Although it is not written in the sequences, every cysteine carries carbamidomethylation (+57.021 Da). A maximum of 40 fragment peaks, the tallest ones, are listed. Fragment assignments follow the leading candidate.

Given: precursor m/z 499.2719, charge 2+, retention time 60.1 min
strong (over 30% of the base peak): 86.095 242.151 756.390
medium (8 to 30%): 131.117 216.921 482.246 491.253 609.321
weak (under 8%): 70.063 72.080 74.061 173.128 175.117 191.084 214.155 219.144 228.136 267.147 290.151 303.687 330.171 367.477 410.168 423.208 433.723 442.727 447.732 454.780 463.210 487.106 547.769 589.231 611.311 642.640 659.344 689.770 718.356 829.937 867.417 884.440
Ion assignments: 609.321 y(5); 756.390 y(6) +F; 884.440 y(7) +Q; 442.727 y(7)++; 242.151 b(2) +LQ; 867.417 y(7)-NH3; 433.723 y(7)-H2O++; 214.155 a(2); 410.168 int(FFD); 72.080 imm V; 74.061 imm T; 86.095 imm L/I
Best hit: LQFFDVTK 0.90
Calculated monoisotopic mass: 996.5280 Da
Precursor error: +1.2 ppm
Bonds covered: 3 of 7
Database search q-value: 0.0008
Protein: Phospholipase D (L484_025784, W9R3T9)
Residues: 145-152
Order not fixed by the main ion series: F4-K8

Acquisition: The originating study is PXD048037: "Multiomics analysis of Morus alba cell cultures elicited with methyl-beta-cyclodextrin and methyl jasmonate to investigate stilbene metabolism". The sample under study is from Morus alba. Sample details: material: suspension culture cells; extract: total protein, phenol extraction, tryptic digest; time: 48 h. Protease: trypsin. Which instrument and fragmentation? 6550 iFunnel Q-TOF LC/MS and CID.